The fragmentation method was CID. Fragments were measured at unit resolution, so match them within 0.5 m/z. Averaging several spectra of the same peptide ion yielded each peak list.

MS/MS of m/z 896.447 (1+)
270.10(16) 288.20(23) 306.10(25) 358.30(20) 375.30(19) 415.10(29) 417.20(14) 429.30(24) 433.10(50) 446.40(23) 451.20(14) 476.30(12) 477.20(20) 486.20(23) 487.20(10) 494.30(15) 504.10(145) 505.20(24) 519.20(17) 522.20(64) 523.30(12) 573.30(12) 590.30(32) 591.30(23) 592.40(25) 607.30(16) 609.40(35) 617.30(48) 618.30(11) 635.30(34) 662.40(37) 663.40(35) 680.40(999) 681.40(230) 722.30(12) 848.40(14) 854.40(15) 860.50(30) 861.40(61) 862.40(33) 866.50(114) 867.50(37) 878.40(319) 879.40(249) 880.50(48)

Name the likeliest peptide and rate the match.
SEAYAISR, high, 99%

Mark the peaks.
504.10 [b5-H2O] | 505.20 [b5-H2O isotope] | 609.40 [y5] | 617.30 [b6-H2O] | 680.40 [y6] | 681.40 [y6 isotope] | 878.40 [precursor-H2O]

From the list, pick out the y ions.
y5 and y6.

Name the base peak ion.
The ion observed at m/z 680.40 is y6. It represents the last 6 residues (AYAISR), charge 1+.

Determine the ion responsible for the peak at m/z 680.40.
m/z 680.40 corresponds to y6, i.e. the last 6 residues (AYAISR), charge 1+.